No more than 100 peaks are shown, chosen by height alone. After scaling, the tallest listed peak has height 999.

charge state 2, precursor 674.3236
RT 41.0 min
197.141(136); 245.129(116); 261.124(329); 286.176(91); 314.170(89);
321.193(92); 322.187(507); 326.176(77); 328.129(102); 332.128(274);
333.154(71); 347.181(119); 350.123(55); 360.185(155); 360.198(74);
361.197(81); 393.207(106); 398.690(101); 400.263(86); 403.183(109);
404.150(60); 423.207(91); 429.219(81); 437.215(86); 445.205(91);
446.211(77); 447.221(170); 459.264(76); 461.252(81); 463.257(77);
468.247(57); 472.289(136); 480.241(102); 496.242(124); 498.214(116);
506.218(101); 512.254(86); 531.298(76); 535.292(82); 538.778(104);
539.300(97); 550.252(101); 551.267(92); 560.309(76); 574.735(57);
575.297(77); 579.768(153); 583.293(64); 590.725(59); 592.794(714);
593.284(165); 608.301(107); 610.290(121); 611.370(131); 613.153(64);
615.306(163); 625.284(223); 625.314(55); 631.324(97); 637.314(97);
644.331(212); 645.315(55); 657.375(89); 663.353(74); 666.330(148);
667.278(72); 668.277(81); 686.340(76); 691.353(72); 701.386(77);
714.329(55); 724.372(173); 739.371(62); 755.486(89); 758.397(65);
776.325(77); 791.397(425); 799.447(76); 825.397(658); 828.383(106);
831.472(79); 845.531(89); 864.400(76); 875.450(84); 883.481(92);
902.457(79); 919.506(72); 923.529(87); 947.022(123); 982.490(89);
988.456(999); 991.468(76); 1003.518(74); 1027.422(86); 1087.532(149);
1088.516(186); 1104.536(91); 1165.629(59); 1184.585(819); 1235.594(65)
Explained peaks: 322.187 -> y2, 437.215 -> y3, 625.284 -> y5, 825.397 -> y7, 988.456 -> y8, 1087.532 -> y9, 1184.585 -> y10, 592.794 -> y10++, 261.124 -> b2, 360.185 -> b3, 610.290 -> b5, 463.257 -> internal VYSL, 560.309 -> internal PVYSL, 691.353 -> internal PVYSLM
Proposed peptide: YPVYSLMGDFR
Reliability: 99%
Molecular formula: C63H90N14O17S; Calculated mass: 1346.6329 Da; Cleavages seen: 8 of 10; Source protein: DUF962 domain-containing protein (CCNA_03266, A0A0H3CEF9); Location: 86-96; Organism: Caulobacter vibrioides; Neutral mass: 1346.633 Da; Order not fixed by the main ion series: M7-G8, F10-R11

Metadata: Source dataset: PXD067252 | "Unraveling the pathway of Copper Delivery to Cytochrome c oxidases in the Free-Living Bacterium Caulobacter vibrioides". Organism(s): Caulobacter vibrioides NA1000. Conditions of this sample: strain: NA1000; material: whole cells. Digestion of the proteins employed trypsin. The instrument used was timsTOF Pro.